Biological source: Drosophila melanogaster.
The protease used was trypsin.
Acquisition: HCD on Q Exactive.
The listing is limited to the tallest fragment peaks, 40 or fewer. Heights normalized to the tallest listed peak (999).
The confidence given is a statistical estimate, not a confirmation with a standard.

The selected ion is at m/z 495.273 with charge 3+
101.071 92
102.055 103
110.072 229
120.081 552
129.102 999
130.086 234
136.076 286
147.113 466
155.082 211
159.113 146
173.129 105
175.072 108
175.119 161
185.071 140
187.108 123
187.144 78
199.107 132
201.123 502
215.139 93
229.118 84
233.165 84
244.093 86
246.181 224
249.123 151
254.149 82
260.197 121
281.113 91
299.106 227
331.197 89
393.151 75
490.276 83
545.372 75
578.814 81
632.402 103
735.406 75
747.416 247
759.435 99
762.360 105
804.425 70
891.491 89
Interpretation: KFVDTSSSSSLVVK - 90%
Calculated mass: 1482.7930 Da
Matched intensity: 39%
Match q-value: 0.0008
Taxon: Drosophila melanogaster
Observed mass: 1482.797 Da
Peak assignments:
- Imm-F, 120.081
- y1-H2O, 129.102
- y1-NH3, 130.086
- y1, 147.113
- y3++, 173.129
- y2, 246.181
- y5, 545.372
- y6, 632.402